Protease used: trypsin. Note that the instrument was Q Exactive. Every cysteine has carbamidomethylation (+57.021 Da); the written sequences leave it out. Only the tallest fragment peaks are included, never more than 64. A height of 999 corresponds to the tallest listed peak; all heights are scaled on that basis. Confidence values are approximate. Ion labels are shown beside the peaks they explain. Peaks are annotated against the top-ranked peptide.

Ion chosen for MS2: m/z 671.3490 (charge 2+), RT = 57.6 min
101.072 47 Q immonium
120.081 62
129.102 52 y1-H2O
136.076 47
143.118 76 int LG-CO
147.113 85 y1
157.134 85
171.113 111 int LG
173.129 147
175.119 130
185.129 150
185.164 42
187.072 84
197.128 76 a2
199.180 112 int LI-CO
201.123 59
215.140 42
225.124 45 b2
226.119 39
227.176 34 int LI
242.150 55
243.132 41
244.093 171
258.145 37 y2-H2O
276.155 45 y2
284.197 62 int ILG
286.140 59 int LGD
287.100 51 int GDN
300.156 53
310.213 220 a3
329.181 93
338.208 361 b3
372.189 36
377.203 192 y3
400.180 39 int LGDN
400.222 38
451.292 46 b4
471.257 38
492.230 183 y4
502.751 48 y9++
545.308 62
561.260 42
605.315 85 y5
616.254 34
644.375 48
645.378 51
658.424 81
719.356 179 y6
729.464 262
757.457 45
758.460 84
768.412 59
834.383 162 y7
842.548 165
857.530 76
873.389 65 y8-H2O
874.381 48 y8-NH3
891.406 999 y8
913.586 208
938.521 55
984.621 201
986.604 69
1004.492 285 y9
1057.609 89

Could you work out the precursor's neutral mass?
The m/z less the proton mass (1.00728), all multiplied by 2, is 1340.683 Da.

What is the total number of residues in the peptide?
Peptide length = 12 residues.

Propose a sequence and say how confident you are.
* [Gln->pyro-Glu]-QLILGDNLDTEK | confident

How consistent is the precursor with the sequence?
Since the calculated m/z is 671.3485, the error works out to +0.8 ppm.